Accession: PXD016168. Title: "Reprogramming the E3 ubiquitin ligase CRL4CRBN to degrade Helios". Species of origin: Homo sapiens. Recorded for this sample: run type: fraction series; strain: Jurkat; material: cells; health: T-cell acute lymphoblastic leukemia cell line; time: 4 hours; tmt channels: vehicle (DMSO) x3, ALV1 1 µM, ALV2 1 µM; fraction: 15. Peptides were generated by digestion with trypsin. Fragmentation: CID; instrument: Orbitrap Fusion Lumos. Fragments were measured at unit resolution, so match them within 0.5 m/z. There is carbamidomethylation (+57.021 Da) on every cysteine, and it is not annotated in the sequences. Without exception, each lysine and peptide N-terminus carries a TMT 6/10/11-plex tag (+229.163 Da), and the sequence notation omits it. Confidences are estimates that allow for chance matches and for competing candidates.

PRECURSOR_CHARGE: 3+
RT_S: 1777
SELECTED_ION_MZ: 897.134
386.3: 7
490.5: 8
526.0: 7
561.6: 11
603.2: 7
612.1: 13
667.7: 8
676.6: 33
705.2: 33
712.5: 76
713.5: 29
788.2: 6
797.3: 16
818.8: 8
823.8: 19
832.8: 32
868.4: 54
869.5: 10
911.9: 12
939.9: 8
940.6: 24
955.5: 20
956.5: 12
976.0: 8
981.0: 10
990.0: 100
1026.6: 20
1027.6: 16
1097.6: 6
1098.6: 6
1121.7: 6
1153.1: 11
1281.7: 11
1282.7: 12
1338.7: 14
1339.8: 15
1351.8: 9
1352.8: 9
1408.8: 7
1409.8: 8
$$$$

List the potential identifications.
RPAPAQEAATEGPSAASGVPQTGPGR (confident)

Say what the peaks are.
b_7(2+) = 490.5; b_8(2+) = 526.0; b_9(2+) = 561.6; b_10(2+) = 612.1; b_11(2+) = 676.6; b_12(2+) = 705.2; y_7 = 712.5; y_7 iso1 = 713.5; b_14-H2O(2+) = 788.2; b_14(2+) = 797.3; b_15(2+) = 832.8; y_9 = 868.4; y_9 iso1 = 869.5; b_18(2+) = 939.9; y_10 = 955.5; y_10 iso1 = 956.5; b_19(2+) = 990.0; y_11 = 1026.6; y_11 iso1 = 1027.6; y_12 = 1097.6; b_9 = 1121.7; y_25(2+) or b_22(2+) = 1153.1; y_14 = 1281.7; y_15 = 1338.7; y_15 iso1 = 1339.8; b_11 = 1351.8; b_11 iso1 = 1352.8; b_12 = 1408.8

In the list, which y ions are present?
y7, y9, y10, y11, y12, y14 and y15.

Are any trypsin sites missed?
None were missed.

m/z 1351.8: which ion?
Peak m/z 1351.8 -> b_11: the first 11 residues (RPAPAQEAATE), charge 1+.